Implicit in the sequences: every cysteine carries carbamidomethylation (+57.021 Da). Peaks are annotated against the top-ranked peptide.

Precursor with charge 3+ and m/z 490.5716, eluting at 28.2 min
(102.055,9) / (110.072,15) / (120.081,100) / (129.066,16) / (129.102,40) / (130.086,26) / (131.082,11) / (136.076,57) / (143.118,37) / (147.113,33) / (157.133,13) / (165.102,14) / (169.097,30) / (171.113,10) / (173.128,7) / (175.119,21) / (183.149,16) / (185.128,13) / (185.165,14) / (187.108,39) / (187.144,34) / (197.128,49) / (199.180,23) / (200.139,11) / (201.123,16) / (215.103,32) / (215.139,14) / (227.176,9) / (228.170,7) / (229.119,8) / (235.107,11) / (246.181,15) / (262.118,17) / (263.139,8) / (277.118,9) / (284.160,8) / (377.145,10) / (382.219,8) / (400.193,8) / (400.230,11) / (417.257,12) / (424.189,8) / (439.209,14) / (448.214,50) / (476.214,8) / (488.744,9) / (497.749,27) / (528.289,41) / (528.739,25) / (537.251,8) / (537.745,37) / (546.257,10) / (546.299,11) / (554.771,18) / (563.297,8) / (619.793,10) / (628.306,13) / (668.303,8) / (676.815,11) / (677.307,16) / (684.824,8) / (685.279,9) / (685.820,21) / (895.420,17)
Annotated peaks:
147.113,y1 +K
417.257,y3 +NR
546.299,y4 +E
685.279,y5 +D[Cation:Al]
895.420,y7 +PL
448.214,y7^2
497.749,y8^2 +V
554.771,y9^2 +N
628.306,y10^2 +F
685.820,y11^2 +D
215.103,b2 +VD
476.214,b4 +FN
129.102,y1-H2O
130.086,y1-NH3
400.230,y3-NH3
528.289,y4-H2O
439.209,y7-H2O^2
488.744,y8-H2O^2
546.257,y9-NH3^2
619.793,y10-NH3^2
676.815,y11-H2O^2
677.307,y11-NH3^2
187.108,a2
197.128,int. VP
262.118,int. FN
377.145,int. DFN
400.193,int. ENR
102.055,immonium E
120.081,immonium F
Candidate peptides: {"VDFNVPLDENRK + an aluminium ion in place of three protons (+23.958 Da) (site open)": 0.90}
Protein's organism: Acetivibrio thermocellus

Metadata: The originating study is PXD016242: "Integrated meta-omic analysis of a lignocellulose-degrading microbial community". Recorded for this sample: organism: SEM1b microbial consortium (Ruminiclostridium thermocellum, Coprothermobacter proteolyticus, Methanothermobacter thermautotrophicus and others); material: cells from culture; medium: spruce cellulose medium; time: 23 h. The digest was prepared with trypsin. The measurements used Q Exactive as the mass spectrometer and HCD for fragmentation.